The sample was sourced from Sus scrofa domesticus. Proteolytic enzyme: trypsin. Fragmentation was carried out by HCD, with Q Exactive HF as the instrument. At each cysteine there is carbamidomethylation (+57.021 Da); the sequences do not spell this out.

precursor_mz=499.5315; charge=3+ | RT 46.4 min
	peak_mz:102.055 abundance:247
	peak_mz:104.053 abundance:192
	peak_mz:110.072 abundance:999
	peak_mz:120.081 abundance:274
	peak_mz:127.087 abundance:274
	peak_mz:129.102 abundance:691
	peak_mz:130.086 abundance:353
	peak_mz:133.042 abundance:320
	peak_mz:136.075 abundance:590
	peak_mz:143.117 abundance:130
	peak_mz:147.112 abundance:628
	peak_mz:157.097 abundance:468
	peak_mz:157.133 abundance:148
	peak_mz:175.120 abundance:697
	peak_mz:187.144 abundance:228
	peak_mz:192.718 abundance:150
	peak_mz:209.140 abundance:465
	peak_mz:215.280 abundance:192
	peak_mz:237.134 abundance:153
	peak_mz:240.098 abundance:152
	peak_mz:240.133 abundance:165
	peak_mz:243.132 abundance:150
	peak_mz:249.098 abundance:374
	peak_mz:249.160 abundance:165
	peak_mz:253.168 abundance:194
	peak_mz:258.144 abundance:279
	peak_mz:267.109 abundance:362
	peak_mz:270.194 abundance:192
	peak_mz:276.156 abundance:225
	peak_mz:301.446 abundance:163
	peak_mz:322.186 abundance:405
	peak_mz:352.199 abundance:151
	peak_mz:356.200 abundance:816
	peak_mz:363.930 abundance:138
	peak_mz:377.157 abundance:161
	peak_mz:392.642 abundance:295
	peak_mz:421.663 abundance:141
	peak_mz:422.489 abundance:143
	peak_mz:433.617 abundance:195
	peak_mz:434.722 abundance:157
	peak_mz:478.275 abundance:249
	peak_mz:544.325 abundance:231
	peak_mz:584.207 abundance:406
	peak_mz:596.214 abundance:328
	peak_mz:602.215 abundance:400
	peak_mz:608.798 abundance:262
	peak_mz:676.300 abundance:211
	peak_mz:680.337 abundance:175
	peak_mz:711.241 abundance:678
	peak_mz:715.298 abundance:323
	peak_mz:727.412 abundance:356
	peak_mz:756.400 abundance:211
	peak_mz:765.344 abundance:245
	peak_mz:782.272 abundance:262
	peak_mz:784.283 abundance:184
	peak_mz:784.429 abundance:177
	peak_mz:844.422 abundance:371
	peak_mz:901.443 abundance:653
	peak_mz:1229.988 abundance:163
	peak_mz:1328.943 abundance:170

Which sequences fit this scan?
EHYGDLADCCEK (0.99)

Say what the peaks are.
a1 102.055
imm. H 110.072
y1-H2O 129.102
y1-NH3 130.086
imm. C(cam) 133.042
imm. Y 136.075
y1 147.112
b2-H2O 249.098
y2-H2O 258.144
b2 267.109
y2 276.156
b5-H2O 584.207
y4 596.214
b5 602.215
y5 711.241
b6 715.298
y6 782.272

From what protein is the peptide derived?
Albumin (ALB, P08835), residues 106 to 117; number of other genes with the same peptide: 26.

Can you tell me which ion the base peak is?
The peak at m/z 110.072 is imm. H: the immonium ion of histidine.

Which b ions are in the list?
b2, b5 and b6.

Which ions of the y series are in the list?
y1, y2, y4, y5 and y6.